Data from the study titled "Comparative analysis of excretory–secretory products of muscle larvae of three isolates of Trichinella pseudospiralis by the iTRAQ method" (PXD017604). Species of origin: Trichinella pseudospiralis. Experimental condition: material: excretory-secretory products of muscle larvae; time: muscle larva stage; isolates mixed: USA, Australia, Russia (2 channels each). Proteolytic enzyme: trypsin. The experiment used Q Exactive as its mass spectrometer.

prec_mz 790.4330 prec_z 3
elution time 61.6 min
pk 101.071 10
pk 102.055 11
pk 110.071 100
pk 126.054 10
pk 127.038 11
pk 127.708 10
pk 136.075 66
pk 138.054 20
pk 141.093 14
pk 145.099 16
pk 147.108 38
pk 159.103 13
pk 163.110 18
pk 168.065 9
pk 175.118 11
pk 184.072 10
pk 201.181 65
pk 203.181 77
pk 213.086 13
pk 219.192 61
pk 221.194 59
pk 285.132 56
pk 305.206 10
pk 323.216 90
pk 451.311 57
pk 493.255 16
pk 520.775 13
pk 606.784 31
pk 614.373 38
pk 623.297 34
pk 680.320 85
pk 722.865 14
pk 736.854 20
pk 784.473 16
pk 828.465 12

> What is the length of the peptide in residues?
A total of 15 residues.

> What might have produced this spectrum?
[iTRAQ8plex]-FHASTHMENILAVYK[iTRAQ8plex] [firm, 99%]

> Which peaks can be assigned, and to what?
y1: 451.311
y2: 614.373
y4: 784.473
b6++: 493.255
b8++: 623.297
b9++: 680.320
b10++: 736.854
immonium E: 102.055
immonium H: 110.071
immonium Y: 136.075
whole tag: 305.206

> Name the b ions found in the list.
b6, b8, b9 and b10.

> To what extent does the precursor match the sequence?
The computed m/z is 790.4347; the error is therefore -2.2 ppm.

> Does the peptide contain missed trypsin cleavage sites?
No site was missed.

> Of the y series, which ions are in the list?
y1, y2 and y4.